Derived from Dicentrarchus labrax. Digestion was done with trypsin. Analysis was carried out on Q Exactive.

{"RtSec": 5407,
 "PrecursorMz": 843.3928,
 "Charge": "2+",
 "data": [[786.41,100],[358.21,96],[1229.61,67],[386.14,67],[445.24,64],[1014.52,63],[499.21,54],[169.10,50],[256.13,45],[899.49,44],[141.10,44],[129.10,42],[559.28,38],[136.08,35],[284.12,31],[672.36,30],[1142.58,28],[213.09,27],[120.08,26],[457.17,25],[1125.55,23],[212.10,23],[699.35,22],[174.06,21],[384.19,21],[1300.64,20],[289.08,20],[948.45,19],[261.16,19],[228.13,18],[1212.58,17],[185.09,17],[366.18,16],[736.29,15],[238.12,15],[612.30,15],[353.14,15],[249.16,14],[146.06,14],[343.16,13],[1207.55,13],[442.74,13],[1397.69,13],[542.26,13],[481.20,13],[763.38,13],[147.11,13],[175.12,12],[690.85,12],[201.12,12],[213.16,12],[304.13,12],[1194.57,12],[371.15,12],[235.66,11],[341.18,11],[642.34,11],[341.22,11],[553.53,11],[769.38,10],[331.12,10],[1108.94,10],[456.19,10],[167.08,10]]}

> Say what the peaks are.
y1 +K 147.11
y2 +N 261.16
y3 +P 358.21
y4 +S 445.24
y5 +N 559.28
y6 +L 672.36
y7 +N 786.41
y8 +I 899.49
y9 +D 1014.52
y10 +Q 1142.58
y11 +S 1229.61
y12 +A 1300.64
y13 +P 1397.69
y13(2+) 699.35
b1 +(ac)-M 174.06
b2 +D 289.08
b3 +P 386.14
b4 +A 457.17
y1-H2O 129.10
y3-NH3 341.18
y5-NH3 542.26
y7-NH3 769.38
y10-NH3 1125.55
y11-NH3 1212.58
a1 146.06
int. PA-CO 141.10
int. SP-H2O 167.08
int. PA 169.10
int. SP 185.09
int. PN 212.10
int. DP 213.09
int. IN 228.13
int. PAS-H2O 238.12
int. PAS 256.13
int. DPA 284.12
int. SQD 331.12
int. INL 341.22
int. DIN 343.16
int. DPAS 371.15
int. PASQ 384.19
int. PASQD 499.21
int. PASQDI 612.30

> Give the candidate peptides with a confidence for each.
  (ac)-MDPASQDINLNSPNK 99%

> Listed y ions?
y1, y2, y3, y4, y5, y6, y7, y8, y9, y10, y11, y12 and y13.

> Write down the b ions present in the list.
b1, b2, b3 and b4.

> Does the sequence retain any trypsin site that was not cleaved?
It has none.